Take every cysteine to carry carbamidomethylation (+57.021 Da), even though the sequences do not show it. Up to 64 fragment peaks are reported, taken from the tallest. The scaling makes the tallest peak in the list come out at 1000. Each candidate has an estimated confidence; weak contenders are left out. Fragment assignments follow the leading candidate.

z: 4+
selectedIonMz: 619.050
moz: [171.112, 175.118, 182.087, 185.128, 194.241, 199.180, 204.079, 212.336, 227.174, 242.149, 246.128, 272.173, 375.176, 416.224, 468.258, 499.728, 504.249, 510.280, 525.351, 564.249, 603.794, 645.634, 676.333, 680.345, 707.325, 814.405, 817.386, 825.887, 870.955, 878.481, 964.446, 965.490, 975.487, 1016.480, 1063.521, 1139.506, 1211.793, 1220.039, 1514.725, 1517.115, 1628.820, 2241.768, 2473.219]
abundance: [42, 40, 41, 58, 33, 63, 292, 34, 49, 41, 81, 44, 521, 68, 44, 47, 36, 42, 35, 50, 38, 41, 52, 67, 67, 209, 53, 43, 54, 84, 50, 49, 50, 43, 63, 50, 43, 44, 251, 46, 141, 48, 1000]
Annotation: y1 +R at 175.118 | y2 +P at 272.173 | y4 +SG at 416.224 | y8 at 817.386 | y9 +F at 964.446 | y10 +V at 1063.521 | y15^2 at 825.887 | y17^3 +FH at 645.634 | y18^2 +P at 1016.480 | b2 +AL at 185.128 | b3 +G at 242.149
Peptide matches:
  ALGISPFHEHAEVVFTANDSGPR with a sodium ion in place of a proton (+21.982 Da) (unlocalised), probability 0.40
Neutral mass: 2472.171 Da

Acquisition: Organism(s): Homo sapiens. Experimental condition: material: cerebrospinal fluid. The peptides come from proteins digested with trypsin. Instrument | Q Exactive. Note that fragments of known charge are reported as if singly charged.